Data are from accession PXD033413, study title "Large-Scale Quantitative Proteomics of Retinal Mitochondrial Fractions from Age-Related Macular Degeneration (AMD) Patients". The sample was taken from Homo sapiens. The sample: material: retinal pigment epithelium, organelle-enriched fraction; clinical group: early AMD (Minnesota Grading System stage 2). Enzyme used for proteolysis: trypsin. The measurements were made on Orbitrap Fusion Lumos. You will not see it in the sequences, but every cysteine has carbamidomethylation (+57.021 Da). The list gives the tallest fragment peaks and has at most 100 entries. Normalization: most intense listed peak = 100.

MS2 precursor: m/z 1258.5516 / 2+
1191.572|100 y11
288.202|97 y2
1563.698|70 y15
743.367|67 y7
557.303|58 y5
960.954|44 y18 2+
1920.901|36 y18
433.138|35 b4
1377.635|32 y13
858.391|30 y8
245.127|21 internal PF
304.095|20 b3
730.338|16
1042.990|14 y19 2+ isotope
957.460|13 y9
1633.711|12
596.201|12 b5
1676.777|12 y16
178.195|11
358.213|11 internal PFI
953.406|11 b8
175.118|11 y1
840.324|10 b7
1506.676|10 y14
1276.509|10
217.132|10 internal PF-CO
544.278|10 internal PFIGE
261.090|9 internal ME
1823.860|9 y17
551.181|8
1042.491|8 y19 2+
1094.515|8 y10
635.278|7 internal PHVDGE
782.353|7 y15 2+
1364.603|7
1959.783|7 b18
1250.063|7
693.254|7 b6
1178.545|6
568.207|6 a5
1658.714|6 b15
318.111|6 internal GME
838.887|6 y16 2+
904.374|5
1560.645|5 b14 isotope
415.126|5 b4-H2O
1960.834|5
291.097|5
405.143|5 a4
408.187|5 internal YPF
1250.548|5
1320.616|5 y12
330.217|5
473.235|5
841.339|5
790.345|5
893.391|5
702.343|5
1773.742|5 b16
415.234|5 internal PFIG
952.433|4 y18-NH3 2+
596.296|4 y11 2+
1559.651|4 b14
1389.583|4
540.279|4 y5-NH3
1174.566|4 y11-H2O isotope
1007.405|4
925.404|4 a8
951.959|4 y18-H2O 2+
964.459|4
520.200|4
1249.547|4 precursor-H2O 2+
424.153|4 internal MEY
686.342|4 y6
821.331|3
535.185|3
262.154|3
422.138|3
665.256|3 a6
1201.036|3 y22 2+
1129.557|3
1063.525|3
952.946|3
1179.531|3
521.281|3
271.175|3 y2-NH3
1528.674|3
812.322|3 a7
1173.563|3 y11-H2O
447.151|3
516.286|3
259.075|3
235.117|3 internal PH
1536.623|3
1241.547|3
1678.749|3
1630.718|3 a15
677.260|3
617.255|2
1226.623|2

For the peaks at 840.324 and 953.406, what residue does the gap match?
Here the gap is 113.082, a match for leucine or isoleucine (L/I) with its residue mass of 113.084.

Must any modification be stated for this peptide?
No.

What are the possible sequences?
DGMEYPFIGEGEPHVDGEPGDLR
Est. probability: 0.99

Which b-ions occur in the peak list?
b3, b4, b5, b6, b7, b8, b14, b15, b16 and b18.

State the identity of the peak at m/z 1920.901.
You are looking at y18 at m/z 1920.901, which corresponds to the last 18 residues (PFIGEGEPHVDGEPGDLR), charge 1+.

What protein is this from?
DnaJ homolog subfamily B member 11 (DNAJB11, Q9UBS4), residues 218 to 240.

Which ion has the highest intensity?
It is y11 at m/z 1191.572: the last 11 residues (PHVDGEPGDLR), charge 1+.